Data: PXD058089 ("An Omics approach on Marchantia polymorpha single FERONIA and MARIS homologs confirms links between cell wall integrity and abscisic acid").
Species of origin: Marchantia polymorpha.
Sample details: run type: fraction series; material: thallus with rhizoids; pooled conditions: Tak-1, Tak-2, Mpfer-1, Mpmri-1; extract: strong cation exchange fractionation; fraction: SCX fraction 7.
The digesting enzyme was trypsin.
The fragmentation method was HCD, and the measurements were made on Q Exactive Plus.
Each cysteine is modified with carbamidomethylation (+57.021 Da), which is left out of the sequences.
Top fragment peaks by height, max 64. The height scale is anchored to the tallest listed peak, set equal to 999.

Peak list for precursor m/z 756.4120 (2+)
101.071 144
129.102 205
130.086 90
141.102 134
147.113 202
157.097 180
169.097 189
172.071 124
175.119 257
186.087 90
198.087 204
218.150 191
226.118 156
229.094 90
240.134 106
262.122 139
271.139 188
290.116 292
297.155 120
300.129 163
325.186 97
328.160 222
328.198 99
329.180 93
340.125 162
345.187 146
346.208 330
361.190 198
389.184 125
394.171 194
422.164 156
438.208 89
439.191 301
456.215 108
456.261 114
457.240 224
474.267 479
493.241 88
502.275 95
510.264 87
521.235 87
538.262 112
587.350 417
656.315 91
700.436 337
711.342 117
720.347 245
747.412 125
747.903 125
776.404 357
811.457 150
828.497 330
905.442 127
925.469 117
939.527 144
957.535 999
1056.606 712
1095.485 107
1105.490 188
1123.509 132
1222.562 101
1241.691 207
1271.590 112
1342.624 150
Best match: VGNGQVEQLIQQAK, high
Molecular formula: C64H110N20O22 | Error: -0.6 ppm | Bonds covered: 12 of 13 | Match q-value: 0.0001 | Observed mass: 1510.809 Da
Labelled peaks: 101.071 (imm(Q)) | 129.102 (a2) | 130.086 (y1-NH3) | 147.113 (y1) | 157.097 (b2) | 172.071 (internal GN) | 186.087 (internal GQ) | 218.150 (y2) | 229.094 (internal GNG) | 271.139 (b3) | 300.129 (internal NGQ) | 328.160 (b4) | 328.198 (y3-H2O) | 329.180 (y3-NH3) | 346.208 (y3) | 438.208 (b5-H2O) | 439.191 (b5-NH3) | 456.215 (b5) | 457.240 (y4-NH3) | 474.267 (y4) | 538.262 (b6-NH3) | 587.350 (y5) | 700.436 (y6) | 747.412 (parent-H2O++) | 747.903 (parent-NH3++) | 811.457 (y7-NH3) | 828.497 (y7) | 925.469 (b9) | 939.527 (y8-H2O) | 957.535 (y8) | 1056.606 (y9) | 1241.691 (y11)